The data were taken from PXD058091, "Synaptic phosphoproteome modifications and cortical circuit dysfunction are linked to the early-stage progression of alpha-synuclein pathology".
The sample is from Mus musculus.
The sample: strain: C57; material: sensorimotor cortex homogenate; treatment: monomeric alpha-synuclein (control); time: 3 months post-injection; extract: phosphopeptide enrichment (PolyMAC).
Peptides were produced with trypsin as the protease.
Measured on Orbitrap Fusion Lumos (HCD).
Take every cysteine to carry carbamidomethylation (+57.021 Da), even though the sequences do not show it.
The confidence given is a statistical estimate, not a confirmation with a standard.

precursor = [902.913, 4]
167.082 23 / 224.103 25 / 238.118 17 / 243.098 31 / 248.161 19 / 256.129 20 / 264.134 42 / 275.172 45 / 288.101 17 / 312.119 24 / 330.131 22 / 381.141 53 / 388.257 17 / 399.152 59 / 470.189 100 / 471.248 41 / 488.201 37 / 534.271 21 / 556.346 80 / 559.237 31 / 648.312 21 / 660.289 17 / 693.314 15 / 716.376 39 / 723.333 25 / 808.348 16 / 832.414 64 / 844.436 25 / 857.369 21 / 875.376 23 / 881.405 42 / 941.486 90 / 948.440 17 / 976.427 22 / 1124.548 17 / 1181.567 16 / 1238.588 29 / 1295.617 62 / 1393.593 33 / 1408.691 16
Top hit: PPSAAHTPFHQSPVEEKSEPQDFQEDSWGDTK (0.60) or another sequence or form (0.40)
Measured neutral mass: 3607.623 Da
Marked peaks:
- 248.161: y2
- 264.134: b3-H2O
- 693.314: y6
- 808.348: y7